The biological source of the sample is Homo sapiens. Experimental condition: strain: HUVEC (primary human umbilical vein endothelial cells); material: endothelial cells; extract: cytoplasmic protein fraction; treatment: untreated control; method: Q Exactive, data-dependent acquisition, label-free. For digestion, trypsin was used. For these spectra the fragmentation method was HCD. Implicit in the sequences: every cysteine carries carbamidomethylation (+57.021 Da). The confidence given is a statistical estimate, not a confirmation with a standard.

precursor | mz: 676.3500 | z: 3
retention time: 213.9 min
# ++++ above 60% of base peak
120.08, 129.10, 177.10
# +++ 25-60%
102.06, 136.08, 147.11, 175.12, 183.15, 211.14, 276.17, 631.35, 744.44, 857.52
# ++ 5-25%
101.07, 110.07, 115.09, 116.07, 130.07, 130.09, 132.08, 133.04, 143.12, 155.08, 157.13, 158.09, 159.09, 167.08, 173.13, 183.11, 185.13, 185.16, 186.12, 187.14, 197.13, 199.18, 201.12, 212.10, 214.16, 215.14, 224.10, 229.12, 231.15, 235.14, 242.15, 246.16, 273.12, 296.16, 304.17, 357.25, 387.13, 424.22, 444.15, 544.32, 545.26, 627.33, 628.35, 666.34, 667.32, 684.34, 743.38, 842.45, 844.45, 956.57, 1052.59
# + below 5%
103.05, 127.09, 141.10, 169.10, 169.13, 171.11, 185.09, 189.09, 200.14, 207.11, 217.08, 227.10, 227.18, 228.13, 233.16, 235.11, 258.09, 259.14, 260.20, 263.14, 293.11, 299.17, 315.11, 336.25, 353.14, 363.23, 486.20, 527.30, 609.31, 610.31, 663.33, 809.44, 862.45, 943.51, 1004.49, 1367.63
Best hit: QLAAGWGPCEVLLSNALAR selected as M+1, very likely
Mods: only the fixed ones
Molecular formula: C89H144N26O26S
Theoretical neutral mass: 2025.0466 Da
Intensity explained: 29%
Protein: Lysosomal alpha-mannosidase (MAN2B1, O00754)
Species: Homo sapiens
Measured neutral mass: 2026.028 Da (M+1 peak)
Annotated peaks: a1 101.07 | E immonium 102.06 | C(cam) immonium 133.04 | y1-NH3 158.09 | W immonium 159.09 | y1 175.12 | a2 214.16 | b2 242.15 | y2 246.16 | SNA internal 273.12 | b3-NH3 296.16 | NAL internal 299.17 | GPC internal 315.11 | PCE internal 387.13 | b5-NH3 424.22 | GPCE internal 444.15 | PCEV internal 486.20 | y5-NH3 527.30 | y5 544.32 | b6-H2O 609.31 | b6 627.33 | y6 631.35 | b7-H2O 666.34 | b7-NH3 667.32 | b7 684.34 | y7 744.44 | y8 857.52